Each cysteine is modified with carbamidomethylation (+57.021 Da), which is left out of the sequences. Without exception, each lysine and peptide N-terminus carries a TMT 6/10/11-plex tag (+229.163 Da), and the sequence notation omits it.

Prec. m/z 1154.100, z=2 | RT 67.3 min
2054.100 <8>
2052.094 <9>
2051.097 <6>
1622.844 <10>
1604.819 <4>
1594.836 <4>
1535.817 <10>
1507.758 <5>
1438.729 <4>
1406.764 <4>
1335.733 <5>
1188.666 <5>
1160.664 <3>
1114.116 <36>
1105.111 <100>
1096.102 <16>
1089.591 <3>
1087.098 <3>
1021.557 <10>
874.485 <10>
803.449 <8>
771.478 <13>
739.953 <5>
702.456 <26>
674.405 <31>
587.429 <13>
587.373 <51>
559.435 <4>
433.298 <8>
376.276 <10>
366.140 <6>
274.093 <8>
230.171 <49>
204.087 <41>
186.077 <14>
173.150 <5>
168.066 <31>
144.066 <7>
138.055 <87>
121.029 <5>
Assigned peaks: 376.28 -> y1 +K | 433.30 -> y2 +G | 587.37 -> y4 +PG | 674.41 -> y5 +S | 803.45 -> y6 +E | 874.49 -> y7 +A | 1021.56 -> y8 +F | 1438.73 -> y13 | 587.43 -> b1 +K | 702.46 -> b2 +D | 1507.76 -> y14-H3PO4 | 771.48 -> b3-H3PO4 | 1089.59 -> b7-H3PO4 | 1188.67 -> b8-H3PO4 | 1335.73 -> b9-H3PO4 | 1406.76 -> b10-H3PO4 | 1535.82 -> b11-H3PO4 | 1622.84 -> b12-H3PO4 | 559.44 -> a1 | 1105.11 -> parent-H3PO4^2 | 230.17 -> intact tag
Interpretation: KDS[Phospho]GSSSVFAESPGGK
Certainty: 85%
Monoisotopic mass: 2306.1764 Da
Matched intensity: 56%
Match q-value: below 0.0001
Protein: SRC kinase signaling inhibitor 1 (Srcin1, Q9QWI6)
Protein positions: 577-592
Species: Mus musculus
Measured neutral mass: 2306.185 Da
Order not fixed by the main ion series: G4-V8, P13-G14

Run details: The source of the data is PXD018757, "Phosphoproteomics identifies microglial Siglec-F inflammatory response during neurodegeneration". Species of origin: Mus musculus. Experimental condition: method: TMT labelled, phosphopeptide enrichment, LC-MS/MS. Proteins were subjected to digestion with trypsin. Precursors were fragmented using HCD.